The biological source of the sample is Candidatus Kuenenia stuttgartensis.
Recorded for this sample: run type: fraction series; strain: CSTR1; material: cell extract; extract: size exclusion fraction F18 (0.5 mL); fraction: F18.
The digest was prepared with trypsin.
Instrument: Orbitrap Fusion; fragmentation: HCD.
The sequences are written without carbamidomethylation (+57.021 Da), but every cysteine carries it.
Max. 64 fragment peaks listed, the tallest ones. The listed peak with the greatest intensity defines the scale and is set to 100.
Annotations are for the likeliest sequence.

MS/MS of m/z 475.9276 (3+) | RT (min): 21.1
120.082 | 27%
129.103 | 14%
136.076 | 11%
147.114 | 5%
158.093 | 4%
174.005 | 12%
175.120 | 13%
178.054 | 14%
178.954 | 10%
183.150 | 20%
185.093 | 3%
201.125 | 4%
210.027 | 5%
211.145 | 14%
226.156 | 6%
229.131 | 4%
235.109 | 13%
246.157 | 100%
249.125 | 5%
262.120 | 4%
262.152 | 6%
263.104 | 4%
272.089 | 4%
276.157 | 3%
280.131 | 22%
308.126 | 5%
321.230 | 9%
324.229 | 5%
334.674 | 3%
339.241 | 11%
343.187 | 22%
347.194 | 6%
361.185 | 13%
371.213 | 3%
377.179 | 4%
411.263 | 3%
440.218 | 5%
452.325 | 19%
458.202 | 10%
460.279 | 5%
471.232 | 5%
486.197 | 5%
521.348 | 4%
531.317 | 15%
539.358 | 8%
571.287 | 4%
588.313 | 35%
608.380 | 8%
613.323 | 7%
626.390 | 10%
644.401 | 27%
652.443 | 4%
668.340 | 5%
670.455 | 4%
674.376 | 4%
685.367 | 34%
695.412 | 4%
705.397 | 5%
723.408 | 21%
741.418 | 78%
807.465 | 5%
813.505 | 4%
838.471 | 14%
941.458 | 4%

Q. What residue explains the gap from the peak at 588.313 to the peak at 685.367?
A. The separation is 97.054, consistent with proline (P) at residue mass 97.053.

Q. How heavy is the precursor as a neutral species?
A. By the relation M = (m/z − 1.00728) × 3, M is 1424.761 Da.

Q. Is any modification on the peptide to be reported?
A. No, nothing to report.

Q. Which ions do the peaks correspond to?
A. y1-NH3 at 158.093 | y1 at 175.120 | int PL-CO at 183.150 | int LS at 201.125 | int PL at 211.145 | b2 at 226.156 | y2-NH3 at 229.131 | y2 at 246.157 | b3-H2O at 321.230 | int PLL at 324.229 | y6-NH3^2+ at 334.674 | b3 at 339.241 | y6^2+ at 343.187 | y3 at 361.185 | b7^2+ at 371.213 | int PLLS at 411.263 | int DPLN at 440.218 | b4 at 452.325 | y4-NH3 at 458.202 | b5-H2O at 521.348 | b5 at 539.358 | y5-NH3 at 571.287 | y5 at 588.313 | b6-H2O at 608.380 | int PLLSSD at 613.323 | b6 at 626.390 | y6-NH3 at 668.340 | y6 at 685.367 | b7-H2O at 723.408 | b7 at 741.418 | b8 at 838.471

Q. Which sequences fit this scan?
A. KPLLSSDPLNDAR (almost certain, 99%)

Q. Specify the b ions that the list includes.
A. b2, b3, b4, b5, b6, b7 and b8.